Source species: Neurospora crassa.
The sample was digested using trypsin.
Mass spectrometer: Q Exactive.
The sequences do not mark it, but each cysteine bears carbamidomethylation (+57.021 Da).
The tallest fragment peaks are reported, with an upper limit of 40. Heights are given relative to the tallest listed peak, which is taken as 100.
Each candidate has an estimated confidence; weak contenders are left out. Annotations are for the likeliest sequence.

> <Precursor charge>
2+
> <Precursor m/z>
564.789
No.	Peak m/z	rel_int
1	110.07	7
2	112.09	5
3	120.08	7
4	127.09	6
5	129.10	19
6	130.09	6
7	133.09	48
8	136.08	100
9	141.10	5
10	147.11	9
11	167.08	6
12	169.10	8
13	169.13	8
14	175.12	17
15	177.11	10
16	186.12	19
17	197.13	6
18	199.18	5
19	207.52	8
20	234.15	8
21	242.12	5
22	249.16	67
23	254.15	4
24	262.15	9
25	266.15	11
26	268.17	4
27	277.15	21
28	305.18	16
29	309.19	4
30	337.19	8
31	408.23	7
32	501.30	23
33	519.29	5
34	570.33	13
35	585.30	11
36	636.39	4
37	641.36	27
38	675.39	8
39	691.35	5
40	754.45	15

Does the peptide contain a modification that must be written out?
Yes, the peptide bears phosphorylation on S5.

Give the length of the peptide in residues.
Residues: 10.

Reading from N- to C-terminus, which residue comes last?
Lysine (K).

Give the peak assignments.
y1: 147.11
y2: 234.15
y3: 305.18
y5: 501.30
b2: 277.15
y1-H2O: 129.10
y1-NH3: 130.09
y6-H3PO4: 570.33
y7-H3PO4: 641.36
y8-H3PO4: 754.45
a2: 249.16
int PV-CO: 169.13
int PV: 197.13
int PVA: 268.17
imm(Y): 136.08

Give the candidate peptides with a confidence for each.
YLIAS[Phospho]PVASK
Confidence: almost certain

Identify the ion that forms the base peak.
m/z 136.08: imm(Y), the immonium ion of tyrosine.

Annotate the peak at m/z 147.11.
The signal at m/z 147.11 is annotated y1: the last residue (K), charge 1+.